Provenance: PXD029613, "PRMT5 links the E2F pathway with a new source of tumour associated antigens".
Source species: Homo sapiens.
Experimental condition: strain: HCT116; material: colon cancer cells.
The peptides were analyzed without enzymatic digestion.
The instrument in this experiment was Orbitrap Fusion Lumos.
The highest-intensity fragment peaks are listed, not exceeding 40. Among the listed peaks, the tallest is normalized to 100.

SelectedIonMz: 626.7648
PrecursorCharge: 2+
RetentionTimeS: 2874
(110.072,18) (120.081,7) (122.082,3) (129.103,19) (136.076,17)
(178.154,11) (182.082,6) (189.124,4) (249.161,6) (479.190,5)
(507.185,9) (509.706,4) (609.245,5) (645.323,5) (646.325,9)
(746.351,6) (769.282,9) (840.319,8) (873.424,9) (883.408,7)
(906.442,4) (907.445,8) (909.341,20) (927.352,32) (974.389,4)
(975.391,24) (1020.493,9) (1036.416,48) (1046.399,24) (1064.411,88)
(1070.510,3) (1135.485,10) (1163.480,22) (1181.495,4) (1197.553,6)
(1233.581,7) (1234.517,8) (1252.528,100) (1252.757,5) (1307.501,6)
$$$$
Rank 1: (pyro)-QEEHFDASHVA
Estimated probability: 99%
Competing matches: nothing close
PTMs: cyclisation to pyroglutamate on the N-terminus
Chemical formula: C54H73N15O20
Precursor mass error: -0.5 ppm
Cleavages seen: 7 of 10
Neutral mass: 1251.515 Da
Residues the ladder does not order: Q1-E3, F5-D6
Marked peaks:
| m/z | ion |
|---|---|
| 110.072 | H immonium |
| 120.081 | F immonium |
| 189.124 | y2 |
| 479.190 | a4 |
| 507.185 | b4 |
| 746.351 | y7 |
| 769.282 | b6 |
| 840.319 | b7 |
| 883.408 | y8 |
| 909.341 | b8-H2O |
| 927.352 | b8 |
| 1036.416 | a9 |
| 1046.399 | b9-H2O |
| 1064.411 | b9 |
| 1135.485 | a10 |
| 1163.480 | b10 |
| 1252.528 | prec |